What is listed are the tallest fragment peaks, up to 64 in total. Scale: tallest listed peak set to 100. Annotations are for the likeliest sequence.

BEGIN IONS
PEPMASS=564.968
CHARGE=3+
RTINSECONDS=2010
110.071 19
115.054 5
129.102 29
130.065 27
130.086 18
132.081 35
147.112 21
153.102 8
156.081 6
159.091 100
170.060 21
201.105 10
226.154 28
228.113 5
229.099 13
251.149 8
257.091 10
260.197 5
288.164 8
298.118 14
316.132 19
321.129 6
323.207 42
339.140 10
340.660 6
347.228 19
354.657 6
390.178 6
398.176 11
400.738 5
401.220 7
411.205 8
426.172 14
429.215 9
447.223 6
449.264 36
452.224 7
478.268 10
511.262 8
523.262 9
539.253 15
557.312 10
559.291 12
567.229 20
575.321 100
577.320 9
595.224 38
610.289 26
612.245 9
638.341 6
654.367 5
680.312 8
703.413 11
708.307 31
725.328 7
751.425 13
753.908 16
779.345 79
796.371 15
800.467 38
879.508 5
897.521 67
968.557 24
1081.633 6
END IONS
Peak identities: y_1 +K = 147.11; y_2 +L = 260.20; y_3 +S = 347.23; y_4 +M = 478.27; y_5 +P = 575.32; y_5²⁺ = 288.16; y_6 +K = 703.41; y_7 +P = 800.47; y_7²⁺ = 400.74; y_8 +P = 897.52; y_8²⁺ = 449.26; y_9 +A = 968.56; y_10 +L = 1081.63; y_14²⁺ = 753.91; b_5 = 612.25; b_6 +L = 725.33; b_7 +A = 796.37; y_1-H2O = 129.10; y_1-NH3 = 130.09; y_5-H2O = 557.31; y_8-H2O = 879.51; b_5-NH3 = 595.22; b_5-NH3²⁺ = 298.12; b_6-NH3 = 708.31; b_6-NH3²⁺ = 354.66; b_7-NH3 = 779.35; b_7-NH3²⁺ = 390.18; parent-NH3³⁺ = 559.29; int(PM-CO) = 201.11; int(PK) = 226.15; int(PM) = 229.10; int(HL) = 251.15; int(PMS) = 316.13; int(SNH-H2O) = 321.13; int(PPK) = 323.21; int(SNH) = 339.14; int(SSNH) = 426.17; int(PMSL) = 429.22; int(SNHL) = 452.22; int(PKPMSL) = 654.37; H immonium = 110.07; W immonium = 159.09
Proposed peptides: {"WSSNHLAPPKPMSLK": "confident"}
Elemental formula: C77H121N21O20S
Theoretical neutral mass: 1691.8817 Da
Bond coverage: 11 of 14
Precursor neutral mass: 1691.882 Da
Stretches of unproven order: S2-H5

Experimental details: Species: Homo sapiens. The data were collected using HCD fragmentation.